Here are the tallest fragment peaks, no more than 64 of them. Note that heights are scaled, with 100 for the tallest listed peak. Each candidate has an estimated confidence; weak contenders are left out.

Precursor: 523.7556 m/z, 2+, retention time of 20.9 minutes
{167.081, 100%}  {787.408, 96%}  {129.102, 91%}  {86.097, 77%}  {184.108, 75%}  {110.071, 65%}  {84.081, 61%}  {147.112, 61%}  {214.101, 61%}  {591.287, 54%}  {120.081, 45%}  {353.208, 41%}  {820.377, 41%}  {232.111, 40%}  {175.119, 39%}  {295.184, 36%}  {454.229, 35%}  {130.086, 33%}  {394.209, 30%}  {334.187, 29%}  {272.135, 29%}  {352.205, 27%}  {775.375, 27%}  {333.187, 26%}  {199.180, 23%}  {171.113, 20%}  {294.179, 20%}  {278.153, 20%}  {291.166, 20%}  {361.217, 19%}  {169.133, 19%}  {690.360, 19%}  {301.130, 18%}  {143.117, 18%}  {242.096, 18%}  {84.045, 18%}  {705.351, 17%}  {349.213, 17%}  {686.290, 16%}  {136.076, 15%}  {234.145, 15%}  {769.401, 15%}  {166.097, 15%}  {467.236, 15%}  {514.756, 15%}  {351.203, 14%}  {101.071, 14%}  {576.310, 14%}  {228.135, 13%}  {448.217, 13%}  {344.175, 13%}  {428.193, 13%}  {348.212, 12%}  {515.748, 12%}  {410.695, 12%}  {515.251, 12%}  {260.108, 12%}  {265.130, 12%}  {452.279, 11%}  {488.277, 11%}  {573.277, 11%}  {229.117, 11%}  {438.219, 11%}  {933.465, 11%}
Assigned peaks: 787.408 y7, 129.102 y1-H2O, 110.071 imm(H), 84.081 imm(K-NH3), 147.112 y1, 591.287 y5, 232.111 a2, 454.229 y4, 130.086 y1-NH3, 394.209 y7++, 334.187 internal PVH, 291.166 y3, 690.360 y6, 242.096 b2-H2O, 84.045 imm(Q-NH3), 136.076 imm(Y), 234.145 y2, 769.401 y7-H2O, 514.756 precursor-H2O++, 101.071 a1, 260.108 b2, 573.277 y5-H2O, 438.219 b4-H2O
Top hit: QMPVHYGSK
Est. probability: 99%
Also possible: none found
Molecular formula: C46H71N13O13S
Theoretical neutral mass: 1045.5015 Da
Cleavages seen: 7 of 8
Residues whose order the peaks leave open: Q1-M2

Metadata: The sample was obtained from Mytilus edulis. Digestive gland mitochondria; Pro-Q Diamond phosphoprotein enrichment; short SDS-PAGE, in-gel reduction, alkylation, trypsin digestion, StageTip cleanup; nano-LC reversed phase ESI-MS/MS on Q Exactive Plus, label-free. Sample conditions: material: digestive gland mitochondria; extract: phosphoprotein enrichment; treatment: normoxic control. For digestion, trypsin was used.